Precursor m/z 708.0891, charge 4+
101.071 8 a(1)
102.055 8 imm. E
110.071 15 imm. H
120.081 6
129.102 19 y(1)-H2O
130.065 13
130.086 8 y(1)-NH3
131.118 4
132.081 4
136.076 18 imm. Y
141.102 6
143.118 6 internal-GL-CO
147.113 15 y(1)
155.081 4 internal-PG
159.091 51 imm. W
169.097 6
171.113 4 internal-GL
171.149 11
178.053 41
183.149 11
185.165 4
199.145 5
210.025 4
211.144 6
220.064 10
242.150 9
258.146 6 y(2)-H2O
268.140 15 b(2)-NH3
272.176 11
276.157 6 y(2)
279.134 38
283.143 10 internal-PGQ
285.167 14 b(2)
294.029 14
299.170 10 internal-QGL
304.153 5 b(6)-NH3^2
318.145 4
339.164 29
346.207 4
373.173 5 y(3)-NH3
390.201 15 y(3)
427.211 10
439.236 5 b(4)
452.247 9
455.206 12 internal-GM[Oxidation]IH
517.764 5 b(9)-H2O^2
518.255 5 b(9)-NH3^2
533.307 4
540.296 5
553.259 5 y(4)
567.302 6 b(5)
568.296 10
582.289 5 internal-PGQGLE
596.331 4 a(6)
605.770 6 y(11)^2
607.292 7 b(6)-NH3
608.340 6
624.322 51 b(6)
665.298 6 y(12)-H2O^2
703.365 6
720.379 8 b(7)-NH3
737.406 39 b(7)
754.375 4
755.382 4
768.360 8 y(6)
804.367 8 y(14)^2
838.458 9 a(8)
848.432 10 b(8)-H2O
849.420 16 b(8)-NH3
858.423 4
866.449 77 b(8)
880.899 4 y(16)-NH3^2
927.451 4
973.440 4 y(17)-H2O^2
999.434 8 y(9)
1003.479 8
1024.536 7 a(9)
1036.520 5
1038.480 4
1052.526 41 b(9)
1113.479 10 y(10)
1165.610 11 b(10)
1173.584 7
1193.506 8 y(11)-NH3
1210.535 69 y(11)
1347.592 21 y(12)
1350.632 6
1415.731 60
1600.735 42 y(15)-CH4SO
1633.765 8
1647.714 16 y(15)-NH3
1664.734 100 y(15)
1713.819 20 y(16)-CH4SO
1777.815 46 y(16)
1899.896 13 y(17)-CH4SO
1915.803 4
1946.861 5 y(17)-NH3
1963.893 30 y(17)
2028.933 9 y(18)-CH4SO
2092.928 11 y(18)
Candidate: QRPGQGLEWIGM[Oxidation]IHPNSGSTNYNEK - 99%
Chemical formula: C121H185N37O40S; Precursor mass error: -1.0 ppm; Explained intensity: 71%; Bonds covered: 18 of 24

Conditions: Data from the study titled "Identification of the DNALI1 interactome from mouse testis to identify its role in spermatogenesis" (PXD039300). The biological source of the sample is Mus musculus. Sample conditions: material: testis; genotype: wild type; treatment: anti-DNALI1 immunoprecipitation; extract: anti-DNALI1 immunoprecipitate; method: Orbitrap Fusion HCD DDA. Proteins were cut into peptides with trypsin. Fragments with a clear isotope pattern were recalculated as singly charged ions.